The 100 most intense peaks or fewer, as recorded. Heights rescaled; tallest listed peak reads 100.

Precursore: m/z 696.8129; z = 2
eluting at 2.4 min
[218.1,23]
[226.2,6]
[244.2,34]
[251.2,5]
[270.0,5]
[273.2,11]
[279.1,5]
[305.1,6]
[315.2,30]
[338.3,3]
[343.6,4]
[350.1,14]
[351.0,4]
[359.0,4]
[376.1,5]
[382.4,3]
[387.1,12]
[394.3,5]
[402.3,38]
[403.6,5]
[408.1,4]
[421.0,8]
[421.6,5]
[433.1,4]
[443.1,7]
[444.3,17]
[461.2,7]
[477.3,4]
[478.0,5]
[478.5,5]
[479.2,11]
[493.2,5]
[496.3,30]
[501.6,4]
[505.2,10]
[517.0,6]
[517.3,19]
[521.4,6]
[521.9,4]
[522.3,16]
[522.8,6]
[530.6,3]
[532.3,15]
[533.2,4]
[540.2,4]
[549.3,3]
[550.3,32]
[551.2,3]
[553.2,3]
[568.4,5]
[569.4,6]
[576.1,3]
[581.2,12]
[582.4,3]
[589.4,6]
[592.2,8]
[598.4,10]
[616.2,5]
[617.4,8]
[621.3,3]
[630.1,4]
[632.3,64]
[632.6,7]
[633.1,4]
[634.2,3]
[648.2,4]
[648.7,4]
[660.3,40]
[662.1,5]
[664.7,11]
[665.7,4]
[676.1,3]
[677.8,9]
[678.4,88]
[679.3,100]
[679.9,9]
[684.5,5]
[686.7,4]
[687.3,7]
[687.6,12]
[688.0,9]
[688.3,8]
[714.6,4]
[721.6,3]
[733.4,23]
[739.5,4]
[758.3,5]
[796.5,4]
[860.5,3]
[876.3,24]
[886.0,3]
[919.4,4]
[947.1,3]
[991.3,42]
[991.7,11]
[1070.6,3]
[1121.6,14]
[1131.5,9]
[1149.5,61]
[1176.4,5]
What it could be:
  RTSEADTDDSAPK, high
Intensity explained: 37%
Bonds covered: 7 of 12
From protein: Nucleolar protein 56 (AB1Y20_023703, A0AB34JFG4)
Position in protein: 506-518
Species: Prymnesium parvum
Precursor neutral mass: 1391.611 Da
Peak identities: y2-H2O at 226.2 | y2 at 244.2 | y3 at 315.2 | y4 at 402.3 | b9++ at 496.3 | y5 at 517.3 | y6 at 632.3 | b6 at 660.3 | precursor-H2O++ at 687.6 | y7 at 733.4 | b8 at 876.3 | y9 at 919.4 | b9 at 991.3 | b11-H2O at 1131.5 | b11 at 1149.5

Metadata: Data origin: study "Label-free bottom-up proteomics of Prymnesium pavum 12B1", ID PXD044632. Species sampled: Prymnesium parvum. Recorded for this sample: strain: 12B1; material: lyophilized cell pellet; extract: tryptic peptides (urea/SDS lysate). Protein digestion was performed with trypsin. Mass spectrometer: Orbitrap Fusion. Fragmentation method: CID. Fragments were measured at unit resolution, so match them within 0.5 m/z.